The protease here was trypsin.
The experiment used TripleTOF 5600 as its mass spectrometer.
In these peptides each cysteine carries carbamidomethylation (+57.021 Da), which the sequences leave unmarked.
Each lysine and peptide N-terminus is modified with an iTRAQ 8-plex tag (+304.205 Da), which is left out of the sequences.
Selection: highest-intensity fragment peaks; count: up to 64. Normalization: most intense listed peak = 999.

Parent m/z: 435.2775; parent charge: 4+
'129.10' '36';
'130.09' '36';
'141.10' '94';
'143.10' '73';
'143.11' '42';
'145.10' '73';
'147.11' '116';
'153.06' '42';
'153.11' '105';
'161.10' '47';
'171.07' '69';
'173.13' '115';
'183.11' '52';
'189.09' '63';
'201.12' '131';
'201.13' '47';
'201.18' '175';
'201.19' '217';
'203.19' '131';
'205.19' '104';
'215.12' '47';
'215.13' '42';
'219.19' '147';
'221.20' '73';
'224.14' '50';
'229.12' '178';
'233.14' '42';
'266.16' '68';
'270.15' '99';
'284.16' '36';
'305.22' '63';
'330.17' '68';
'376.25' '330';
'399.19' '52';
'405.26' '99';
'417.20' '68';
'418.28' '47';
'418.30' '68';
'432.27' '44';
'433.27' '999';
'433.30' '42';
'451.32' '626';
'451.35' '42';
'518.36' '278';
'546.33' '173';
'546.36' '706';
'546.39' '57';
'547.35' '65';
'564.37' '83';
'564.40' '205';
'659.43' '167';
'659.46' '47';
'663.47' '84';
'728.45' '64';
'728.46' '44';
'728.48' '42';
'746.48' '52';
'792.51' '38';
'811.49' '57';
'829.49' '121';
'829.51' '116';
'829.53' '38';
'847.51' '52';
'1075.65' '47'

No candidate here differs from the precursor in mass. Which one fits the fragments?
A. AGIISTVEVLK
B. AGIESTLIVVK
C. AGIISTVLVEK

Select A (AGIISTVEVLK).

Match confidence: almost certain, 99%
Fragment annotation:
y1	451.32
y2	564.40
y3	663.47
y4	792.51
b1	376.25
b2	433.27
b3	546.36
b4	659.43
b5	746.48
b6	847.51
b8	1075.65
y2-H2O	546.39
b5-H2O	728.46
b6-H2O	829.51
a3	518.36
int(IS-CO)	173.13
int(IS)	201.12
int(VE)	229.12
whole tag	305.22